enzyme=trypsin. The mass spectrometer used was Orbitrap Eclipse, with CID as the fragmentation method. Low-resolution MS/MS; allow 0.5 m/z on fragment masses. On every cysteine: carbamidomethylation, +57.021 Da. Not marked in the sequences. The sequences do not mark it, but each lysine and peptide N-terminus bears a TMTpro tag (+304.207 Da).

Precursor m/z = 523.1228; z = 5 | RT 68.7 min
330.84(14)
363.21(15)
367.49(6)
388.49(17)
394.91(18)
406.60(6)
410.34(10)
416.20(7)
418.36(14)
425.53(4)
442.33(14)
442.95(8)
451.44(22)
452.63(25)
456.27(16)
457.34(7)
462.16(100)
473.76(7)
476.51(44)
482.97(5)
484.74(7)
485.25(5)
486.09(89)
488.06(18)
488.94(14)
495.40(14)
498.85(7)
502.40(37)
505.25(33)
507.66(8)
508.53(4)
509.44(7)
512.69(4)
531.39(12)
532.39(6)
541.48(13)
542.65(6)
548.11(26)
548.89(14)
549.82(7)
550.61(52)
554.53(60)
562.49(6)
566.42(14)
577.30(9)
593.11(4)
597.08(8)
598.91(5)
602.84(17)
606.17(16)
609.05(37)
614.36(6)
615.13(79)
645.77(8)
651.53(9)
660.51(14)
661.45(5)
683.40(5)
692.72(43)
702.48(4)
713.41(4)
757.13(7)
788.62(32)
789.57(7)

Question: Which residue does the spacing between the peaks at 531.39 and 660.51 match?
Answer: The gap amounts to 129.12; the matching residue is glutamate (E) at residue mass 129.04.

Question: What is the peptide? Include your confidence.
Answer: {"LLEQYKEESKK": "firm"}

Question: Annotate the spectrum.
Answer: b1 418.36; y1 451.44; b5^2+ 476.51; y3^2+ 486.09; b2 531.39; b2 13C 532.39; y4^2+ 550.61; y6^3+ 554.53; y7^3+ 609.05; y5^2+ 615.13; b3 660.51; b3 13C 661.45; b6^2+ 692.72; b7^2+ 757.13; b4 788.62; b4 13C 789.57